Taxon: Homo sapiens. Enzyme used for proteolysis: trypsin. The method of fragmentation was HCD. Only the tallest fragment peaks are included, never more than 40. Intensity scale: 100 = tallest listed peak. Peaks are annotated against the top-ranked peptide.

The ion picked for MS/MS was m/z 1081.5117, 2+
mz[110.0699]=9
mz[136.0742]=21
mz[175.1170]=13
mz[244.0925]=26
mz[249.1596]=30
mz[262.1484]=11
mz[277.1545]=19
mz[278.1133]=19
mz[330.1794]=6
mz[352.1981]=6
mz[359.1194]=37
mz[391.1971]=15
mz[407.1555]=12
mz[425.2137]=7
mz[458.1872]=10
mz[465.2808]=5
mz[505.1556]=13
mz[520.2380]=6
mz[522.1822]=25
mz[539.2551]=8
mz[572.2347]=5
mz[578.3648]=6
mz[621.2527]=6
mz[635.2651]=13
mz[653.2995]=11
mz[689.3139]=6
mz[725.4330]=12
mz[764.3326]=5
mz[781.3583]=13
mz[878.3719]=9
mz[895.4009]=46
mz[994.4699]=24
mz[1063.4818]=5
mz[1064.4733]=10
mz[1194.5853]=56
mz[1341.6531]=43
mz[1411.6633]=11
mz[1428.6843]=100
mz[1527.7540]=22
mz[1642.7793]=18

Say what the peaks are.
136.0742  imm. Y
175.1170  y(1)
244.0925  internal-NE
249.1596  a(2)
262.1484  y(2)
277.1545  b(2)
278.1133  internal-YN
359.1194  internal-NED
391.1971  b(3)
407.1555  internal-YNE
425.2137  y(3)
458.1872  internal-NEDV
520.2380  b(4)
522.1822  internal-YNED
539.2551  y(4)
635.2651  b(5)
653.2995  y(5)
764.3326  y(6)-NH3
781.3583  y(6)
878.3719  y(7)-NH3
895.4009  y(7)
994.4699  y(8)
1063.4818  y(9)-H2O
1194.5853  y(10)
1341.6531  y(11)
1411.6633  y(12)-NH3
1428.6843  y(12)
1527.7540  y(13)
1642.7793  y(14)

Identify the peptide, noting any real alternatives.
IYNEDVSFLSVNQNNYSR (confidence 99%)

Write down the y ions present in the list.
y1, y2, y3, y4, y5, y6, y7, y8, y10, y11, y12, y13 and y14.

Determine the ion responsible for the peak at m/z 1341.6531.
m/z 1341.6531 corresponds to y(11), i.e. the last 11 residues (FLSVNQNNYSR), charge 1+.

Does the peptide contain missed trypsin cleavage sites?
The peptide contains none.